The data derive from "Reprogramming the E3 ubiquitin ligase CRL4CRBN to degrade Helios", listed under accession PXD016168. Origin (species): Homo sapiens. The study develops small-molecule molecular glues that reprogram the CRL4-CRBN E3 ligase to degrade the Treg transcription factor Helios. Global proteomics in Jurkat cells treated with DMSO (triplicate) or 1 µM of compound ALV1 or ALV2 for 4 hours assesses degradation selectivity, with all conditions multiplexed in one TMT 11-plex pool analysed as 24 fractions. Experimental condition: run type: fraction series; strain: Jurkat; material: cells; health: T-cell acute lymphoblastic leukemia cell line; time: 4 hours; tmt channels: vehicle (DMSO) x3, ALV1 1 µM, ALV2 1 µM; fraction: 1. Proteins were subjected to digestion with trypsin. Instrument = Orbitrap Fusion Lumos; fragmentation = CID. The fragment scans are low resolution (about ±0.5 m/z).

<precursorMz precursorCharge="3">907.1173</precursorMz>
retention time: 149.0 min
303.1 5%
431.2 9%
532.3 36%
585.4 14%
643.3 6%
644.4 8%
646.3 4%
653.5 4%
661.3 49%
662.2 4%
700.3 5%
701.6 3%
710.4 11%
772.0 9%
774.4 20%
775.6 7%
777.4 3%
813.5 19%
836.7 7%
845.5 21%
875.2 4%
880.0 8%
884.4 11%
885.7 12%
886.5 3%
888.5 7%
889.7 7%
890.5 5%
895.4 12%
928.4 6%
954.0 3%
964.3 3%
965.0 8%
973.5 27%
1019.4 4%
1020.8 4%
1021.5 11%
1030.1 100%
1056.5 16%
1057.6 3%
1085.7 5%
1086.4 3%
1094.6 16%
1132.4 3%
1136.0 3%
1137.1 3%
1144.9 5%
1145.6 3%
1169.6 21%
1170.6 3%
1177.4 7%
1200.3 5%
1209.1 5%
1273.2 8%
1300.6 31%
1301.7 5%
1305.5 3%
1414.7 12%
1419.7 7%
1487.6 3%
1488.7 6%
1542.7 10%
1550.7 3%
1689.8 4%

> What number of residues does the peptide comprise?
The peptide is 20 residues long.

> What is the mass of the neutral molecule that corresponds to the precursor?
Computed: 2718.330 Da. Method: (m/z − 1.00728) × 3.

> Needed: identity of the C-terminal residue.
R (arginine).

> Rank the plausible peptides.
[+229.1629]-INNEIDQLMNQM[+15.9949]QQIETQQR (0.99)

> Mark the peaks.
y2 at 303.1 | y3 at 431.2 | y4 at 532.3 | b8²⁺ at 585.4 | y5-H2O at 643.3 | y10-H2O²⁺ or y5-NH3 at 644.4 | y10²⁺ at 653.5 | y5 at 661.3 | y5 M+1 at 662.2 | b4 at 700.3 | y11²⁺ at 710.4 | b11²⁺ at 772.0 | y6 at 774.4 | y6 M+1 at 775.6 | b5 at 813.5 | b12²⁺ at 845.5 | y7-H2O at 884.4 | b6 at 928.4 | y15²⁺ at 954.0 | b14²⁺ at 973.5 | b15-H2O²⁺ or b15-NH3²⁺ at 1021.5 | b15²⁺ at 1030.1 | b7 at 1056.5 | b7 M+1 at 1057.6 | b16²⁺ at 1094.6 | b17-H2O²⁺ at 1136.0 | b8 at 1169.6 | b8 M+1 at 1170.6 | y9 at 1177.4 | b18²⁺ at 1209.1 | b19²⁺ at 1273.2 | b9 at 1300.6 | b9 M+1 at 1301.7 | y10 at 1305.5 | b10 at 1414.7 | y11 at 1419.7 | b11 at 1542.7 | y12 at 1550.7 | b12 at 1689.8

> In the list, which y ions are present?
y2, y3, y4, y5, y6, y9, y10, y11, y12 and y15.

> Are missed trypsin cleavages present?
Count: 0.

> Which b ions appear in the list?
b4, b5, b6, b7, b8, b9, b10, b11, b12, b14, b15, b16, b18 and b19.

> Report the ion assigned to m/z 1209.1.
At m/z 1209.1 the ion is b18²⁺, which denotes the first 18 residues (INNEIDQLMNQMQQIETQ), charge 2+.